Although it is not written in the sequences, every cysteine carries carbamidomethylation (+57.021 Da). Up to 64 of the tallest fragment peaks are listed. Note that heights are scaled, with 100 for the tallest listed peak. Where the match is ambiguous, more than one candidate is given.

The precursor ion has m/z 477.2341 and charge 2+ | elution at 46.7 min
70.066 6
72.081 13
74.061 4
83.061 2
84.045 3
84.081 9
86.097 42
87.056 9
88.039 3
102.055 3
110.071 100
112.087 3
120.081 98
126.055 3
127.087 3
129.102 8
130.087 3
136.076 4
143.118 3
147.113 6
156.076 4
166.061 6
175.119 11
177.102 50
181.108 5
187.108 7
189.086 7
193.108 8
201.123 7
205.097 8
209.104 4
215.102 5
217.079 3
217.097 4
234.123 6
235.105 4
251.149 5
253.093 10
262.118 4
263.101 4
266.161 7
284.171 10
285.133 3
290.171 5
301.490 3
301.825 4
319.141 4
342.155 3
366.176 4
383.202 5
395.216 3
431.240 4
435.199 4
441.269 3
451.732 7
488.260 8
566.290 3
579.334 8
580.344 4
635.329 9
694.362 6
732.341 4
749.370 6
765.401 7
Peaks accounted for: 147.113 -> y1+, 284.171 -> y2+, 431.240 -> y3+, 488.260 -> y4+, 635.329 -> y5+, 749.370 -> y6+, 205.097 -> b2+, 319.141 -> b3+, 129.102 -> y1-H2O+, 130.087 -> y1-NH3+, 266.161 -> y2-H2O+, 732.341 -> y6-NH3+, 177.102 -> a2+, 234.123 -> internal FN-CO, 262.118 -> internal FN, 285.133 -> internal FH, 342.155 -> internal GFH, 84.081 -> imm. K-NH3, 87.056 -> imm. N, 110.071 -> imm. H, 120.081 -> imm. F
Best hit: GFNFGFHK
Confidence: secure
Also possible: none
Molecular formula: C47H60N12O10 | Theoretical neutral mass: 952.4555 Da | Matched intensity: 59% | Bonds covered: 6 of 7 | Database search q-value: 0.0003 | Taxon: Dreissena polymorpha | Measured neutral mass: 952.454 Da | Residues whose order the peaks leave open: G1-F2

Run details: The specimen is from Dreissena polymorpha. Proteogenomic study of zebra mussel hemolymph combining RNA-seq-derived protein databases with shotgun proteomics to discover immune proteins in hemocytes and plasma. Four hemolymph-derived protein samples were analysed. Digestion enzyme: trypsin. Instrument for these spectra: Q Exactive.